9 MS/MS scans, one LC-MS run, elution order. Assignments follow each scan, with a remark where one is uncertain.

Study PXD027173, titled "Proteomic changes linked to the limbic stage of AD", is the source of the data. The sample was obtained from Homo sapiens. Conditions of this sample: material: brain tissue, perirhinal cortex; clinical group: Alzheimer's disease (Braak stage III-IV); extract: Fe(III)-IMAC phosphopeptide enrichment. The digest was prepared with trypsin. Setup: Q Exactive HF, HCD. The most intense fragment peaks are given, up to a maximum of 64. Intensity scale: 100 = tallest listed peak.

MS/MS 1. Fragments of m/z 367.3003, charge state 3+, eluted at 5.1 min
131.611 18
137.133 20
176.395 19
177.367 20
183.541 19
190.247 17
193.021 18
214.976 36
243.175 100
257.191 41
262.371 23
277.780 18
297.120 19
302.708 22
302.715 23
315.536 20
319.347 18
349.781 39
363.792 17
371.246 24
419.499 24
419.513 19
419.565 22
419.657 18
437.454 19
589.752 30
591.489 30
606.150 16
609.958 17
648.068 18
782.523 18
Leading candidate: not identified
Neutral mass: 1098.879 Da

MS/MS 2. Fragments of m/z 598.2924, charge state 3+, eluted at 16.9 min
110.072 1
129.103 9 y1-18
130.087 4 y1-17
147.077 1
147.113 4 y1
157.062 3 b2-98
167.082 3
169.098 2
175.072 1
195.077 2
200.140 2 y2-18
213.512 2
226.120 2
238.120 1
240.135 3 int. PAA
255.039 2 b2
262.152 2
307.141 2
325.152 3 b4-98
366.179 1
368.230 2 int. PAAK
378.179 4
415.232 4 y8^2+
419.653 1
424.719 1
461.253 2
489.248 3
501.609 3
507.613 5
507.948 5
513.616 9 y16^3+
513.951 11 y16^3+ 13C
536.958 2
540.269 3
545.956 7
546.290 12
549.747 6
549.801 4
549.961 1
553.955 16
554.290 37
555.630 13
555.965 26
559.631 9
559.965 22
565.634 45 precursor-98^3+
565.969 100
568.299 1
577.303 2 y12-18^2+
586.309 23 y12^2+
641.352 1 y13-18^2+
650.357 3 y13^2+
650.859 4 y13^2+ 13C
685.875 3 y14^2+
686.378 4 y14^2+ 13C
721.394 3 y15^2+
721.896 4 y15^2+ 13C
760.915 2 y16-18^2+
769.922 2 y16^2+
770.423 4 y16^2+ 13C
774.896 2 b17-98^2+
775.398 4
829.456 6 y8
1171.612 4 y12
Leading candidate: SS(+79.97)PAAKPGSTPSRPSSAK
Est. probability: 0.65
Next best: S(+79.97)SPAAKPGSTPSRPSSAK [0.25]
Localization is not certain.
Neutral mass: 1791.855 Da

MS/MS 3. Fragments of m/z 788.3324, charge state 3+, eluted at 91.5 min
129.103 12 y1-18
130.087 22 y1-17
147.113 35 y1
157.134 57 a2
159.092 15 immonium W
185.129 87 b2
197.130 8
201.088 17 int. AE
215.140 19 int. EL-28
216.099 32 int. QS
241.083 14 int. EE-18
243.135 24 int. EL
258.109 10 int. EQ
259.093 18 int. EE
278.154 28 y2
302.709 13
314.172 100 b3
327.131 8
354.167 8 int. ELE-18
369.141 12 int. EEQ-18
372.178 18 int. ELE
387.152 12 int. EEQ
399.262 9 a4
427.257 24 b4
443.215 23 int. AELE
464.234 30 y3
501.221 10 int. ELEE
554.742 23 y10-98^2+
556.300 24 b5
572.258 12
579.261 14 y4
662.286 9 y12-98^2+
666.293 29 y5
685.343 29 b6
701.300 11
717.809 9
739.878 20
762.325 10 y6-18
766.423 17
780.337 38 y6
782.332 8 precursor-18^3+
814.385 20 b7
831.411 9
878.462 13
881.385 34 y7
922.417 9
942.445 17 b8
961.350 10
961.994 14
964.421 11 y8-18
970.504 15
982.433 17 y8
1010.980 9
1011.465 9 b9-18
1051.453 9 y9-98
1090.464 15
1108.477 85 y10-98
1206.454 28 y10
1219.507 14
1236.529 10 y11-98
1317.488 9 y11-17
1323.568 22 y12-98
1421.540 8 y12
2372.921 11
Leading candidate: IAELEEEQSQGS(+79.97)TTNSDWMK
Est. probability: 0.98
Next best: none
Modified residues: phosphorylation on S12; Neutral mass: 2361.975 Da

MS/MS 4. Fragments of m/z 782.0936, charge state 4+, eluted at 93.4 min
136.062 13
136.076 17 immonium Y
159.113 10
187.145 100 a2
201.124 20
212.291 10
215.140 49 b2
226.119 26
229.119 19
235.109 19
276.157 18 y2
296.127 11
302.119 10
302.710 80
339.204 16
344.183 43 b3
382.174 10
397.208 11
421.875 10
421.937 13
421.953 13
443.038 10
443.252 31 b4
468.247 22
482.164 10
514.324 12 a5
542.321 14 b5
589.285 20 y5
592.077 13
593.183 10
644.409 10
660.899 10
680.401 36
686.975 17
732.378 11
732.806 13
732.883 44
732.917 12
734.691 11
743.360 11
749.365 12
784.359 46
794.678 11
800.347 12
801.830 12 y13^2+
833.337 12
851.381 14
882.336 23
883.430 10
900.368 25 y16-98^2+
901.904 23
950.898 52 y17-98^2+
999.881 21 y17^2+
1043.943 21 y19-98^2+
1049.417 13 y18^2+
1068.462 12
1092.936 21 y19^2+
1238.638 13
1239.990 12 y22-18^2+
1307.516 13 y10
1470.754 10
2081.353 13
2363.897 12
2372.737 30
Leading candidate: TLEVVSPSQSVTGS(+79.97)AGHTPYYQS(+79.97)PTDEK
Est. probability: 0.45
Next best: TLEVVSPSQSVTGSAGHT(+79.97)PYYQS(+79.97)PTDEK [0.10]; TLEVVSPSQSVTGS(+79.97)AGHTPYY(+79.97)QSPTDEK [0.10]; TLEVVSPSQSVTGS(+79.97)AGHTPY(+79.97)YQSPTDEK [0.10]
Localization is not certain.
Neutral mass: 3124.345 Da

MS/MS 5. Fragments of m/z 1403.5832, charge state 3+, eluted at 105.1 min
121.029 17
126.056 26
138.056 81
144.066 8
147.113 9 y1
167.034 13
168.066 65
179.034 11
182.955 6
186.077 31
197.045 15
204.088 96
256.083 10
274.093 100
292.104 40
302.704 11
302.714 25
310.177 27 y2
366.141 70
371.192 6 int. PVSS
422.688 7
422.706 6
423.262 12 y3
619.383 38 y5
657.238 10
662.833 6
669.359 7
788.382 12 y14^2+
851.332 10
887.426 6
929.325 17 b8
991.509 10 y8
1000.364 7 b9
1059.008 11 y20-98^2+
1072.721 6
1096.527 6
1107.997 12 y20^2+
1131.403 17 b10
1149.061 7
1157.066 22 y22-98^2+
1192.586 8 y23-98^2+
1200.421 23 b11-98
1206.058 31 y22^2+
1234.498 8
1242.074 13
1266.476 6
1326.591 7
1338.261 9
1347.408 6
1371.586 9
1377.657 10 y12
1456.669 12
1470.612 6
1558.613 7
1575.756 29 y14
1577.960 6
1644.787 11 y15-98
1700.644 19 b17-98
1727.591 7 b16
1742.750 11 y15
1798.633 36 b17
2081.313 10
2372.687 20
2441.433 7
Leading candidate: IC(+57.02)DGHGC(+57.02)EAMS(+79.97)PSSSAAPVSSGLQS(+79.97)PTGDDVDEQPVIYK
Est. probability: 0.75
Next best: none
Neutral mass: 4207.728 Da

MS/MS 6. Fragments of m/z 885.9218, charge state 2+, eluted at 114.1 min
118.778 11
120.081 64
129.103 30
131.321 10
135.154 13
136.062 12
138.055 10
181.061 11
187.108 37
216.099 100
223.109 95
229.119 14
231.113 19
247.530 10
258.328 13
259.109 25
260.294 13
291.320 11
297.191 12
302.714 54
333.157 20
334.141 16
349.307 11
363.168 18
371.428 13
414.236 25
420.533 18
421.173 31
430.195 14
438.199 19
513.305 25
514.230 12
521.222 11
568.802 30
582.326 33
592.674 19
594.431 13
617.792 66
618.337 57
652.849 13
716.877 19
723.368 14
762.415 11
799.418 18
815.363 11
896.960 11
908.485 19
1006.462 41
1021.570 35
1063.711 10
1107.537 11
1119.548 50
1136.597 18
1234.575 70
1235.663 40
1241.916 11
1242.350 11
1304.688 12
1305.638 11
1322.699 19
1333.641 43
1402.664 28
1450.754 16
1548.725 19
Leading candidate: unassigned
Neutral mass: 1769.829 Da

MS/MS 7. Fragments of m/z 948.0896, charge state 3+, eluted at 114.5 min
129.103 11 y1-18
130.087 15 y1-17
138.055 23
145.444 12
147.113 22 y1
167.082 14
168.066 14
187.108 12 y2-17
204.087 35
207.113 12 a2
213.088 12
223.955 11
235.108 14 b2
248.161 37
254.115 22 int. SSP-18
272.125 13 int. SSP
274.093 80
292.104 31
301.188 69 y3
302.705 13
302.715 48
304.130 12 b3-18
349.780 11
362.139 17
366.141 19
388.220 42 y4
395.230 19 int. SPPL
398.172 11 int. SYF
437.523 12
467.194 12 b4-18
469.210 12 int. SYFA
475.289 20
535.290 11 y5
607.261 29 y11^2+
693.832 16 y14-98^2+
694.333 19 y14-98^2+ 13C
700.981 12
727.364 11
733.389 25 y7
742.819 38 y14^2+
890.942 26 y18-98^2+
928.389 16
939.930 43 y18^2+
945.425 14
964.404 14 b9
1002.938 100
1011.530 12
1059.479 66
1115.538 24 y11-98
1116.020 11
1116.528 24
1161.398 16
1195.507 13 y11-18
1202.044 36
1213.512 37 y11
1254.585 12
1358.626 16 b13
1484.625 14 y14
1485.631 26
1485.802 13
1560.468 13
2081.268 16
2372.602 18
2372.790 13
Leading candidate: AYSYFASSSPPLSPSSPSES(+79.97)PTFSPGK
Est. probability: 0.85
Next best: none
Modified residues: phosphorylation on S20; Neutral mass: 2841.247 Da

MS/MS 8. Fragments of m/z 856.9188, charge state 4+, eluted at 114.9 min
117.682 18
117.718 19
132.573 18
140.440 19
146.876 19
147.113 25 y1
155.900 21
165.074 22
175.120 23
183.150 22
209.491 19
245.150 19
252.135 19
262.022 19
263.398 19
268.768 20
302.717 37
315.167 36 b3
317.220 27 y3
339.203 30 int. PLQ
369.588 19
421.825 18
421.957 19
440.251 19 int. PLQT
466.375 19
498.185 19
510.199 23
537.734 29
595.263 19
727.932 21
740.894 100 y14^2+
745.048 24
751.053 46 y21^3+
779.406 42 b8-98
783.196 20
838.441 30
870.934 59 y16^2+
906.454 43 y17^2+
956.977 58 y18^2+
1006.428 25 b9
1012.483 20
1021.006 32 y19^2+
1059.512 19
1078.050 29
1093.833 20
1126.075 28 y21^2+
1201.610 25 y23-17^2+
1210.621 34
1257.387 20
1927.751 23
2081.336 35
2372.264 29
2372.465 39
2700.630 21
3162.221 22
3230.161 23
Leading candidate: NSLVS(+79.97)PAQEPAPLQTAMEPQTTVVHNATDGIK
Est. probability: 0.90
Next best: none
Modified residues: phosphorylation on S5; Neutral mass: 3423.646 Da

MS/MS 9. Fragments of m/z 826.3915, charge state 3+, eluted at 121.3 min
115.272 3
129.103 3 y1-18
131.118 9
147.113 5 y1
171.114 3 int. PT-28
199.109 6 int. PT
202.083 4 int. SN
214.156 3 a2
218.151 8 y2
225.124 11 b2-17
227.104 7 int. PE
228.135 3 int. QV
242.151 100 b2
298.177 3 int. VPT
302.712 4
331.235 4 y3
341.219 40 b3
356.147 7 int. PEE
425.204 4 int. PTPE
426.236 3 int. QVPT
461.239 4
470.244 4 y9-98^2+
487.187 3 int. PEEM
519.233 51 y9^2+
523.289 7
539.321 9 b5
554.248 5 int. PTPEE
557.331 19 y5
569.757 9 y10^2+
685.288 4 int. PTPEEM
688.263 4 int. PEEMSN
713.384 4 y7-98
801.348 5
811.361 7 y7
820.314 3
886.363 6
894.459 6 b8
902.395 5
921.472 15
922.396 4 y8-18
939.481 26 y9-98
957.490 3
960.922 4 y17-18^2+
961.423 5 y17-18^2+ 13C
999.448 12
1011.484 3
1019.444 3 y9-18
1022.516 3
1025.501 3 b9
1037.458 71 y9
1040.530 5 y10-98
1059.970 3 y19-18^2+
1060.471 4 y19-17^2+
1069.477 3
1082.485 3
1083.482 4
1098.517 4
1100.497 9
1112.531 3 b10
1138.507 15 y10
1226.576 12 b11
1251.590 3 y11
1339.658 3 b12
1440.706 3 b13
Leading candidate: LQVPTPEEMSNLTPESS(+79.97)PELAK
Est. probability: 0.80
Next best: LQVPTPEEMSNLTPES(+79.97)SPELAK [0.20]
Localization is not certain.
Neutral mass: 2476.153 Da